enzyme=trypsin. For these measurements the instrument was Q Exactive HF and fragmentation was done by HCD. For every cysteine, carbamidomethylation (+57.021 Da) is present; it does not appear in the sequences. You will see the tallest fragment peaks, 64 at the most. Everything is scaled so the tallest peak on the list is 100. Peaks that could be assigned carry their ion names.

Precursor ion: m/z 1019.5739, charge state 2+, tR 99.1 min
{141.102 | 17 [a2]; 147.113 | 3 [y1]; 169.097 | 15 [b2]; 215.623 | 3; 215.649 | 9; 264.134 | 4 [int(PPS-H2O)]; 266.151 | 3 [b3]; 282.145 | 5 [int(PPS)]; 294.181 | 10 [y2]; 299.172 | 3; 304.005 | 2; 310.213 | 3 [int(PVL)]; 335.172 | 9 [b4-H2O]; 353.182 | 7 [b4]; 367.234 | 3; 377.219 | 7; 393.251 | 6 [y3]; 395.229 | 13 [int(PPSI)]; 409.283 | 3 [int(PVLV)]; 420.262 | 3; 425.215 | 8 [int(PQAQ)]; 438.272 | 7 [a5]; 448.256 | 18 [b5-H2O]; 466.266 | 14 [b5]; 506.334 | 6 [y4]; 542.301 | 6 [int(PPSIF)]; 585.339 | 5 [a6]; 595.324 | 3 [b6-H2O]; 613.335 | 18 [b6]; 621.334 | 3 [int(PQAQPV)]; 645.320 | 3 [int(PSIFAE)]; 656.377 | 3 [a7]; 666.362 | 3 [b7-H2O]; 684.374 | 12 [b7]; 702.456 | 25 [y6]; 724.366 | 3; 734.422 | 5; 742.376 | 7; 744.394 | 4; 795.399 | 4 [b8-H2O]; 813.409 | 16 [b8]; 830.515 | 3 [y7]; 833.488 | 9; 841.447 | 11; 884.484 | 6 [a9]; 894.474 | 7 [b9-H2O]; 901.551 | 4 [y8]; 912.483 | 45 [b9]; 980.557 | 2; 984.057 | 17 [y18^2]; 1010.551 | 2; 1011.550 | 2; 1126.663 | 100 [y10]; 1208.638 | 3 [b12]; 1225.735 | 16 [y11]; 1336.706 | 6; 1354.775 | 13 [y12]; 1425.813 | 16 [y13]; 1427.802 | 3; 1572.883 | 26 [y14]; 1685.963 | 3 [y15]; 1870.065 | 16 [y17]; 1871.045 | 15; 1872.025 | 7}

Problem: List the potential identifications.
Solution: APPSIFAEVPQAQPVLVFK (prob. 99%)

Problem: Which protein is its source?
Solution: Aspartate aminotransferase, cytoplasmic (GOT1, P33097), residues 2 to 20.

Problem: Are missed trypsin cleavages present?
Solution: None present.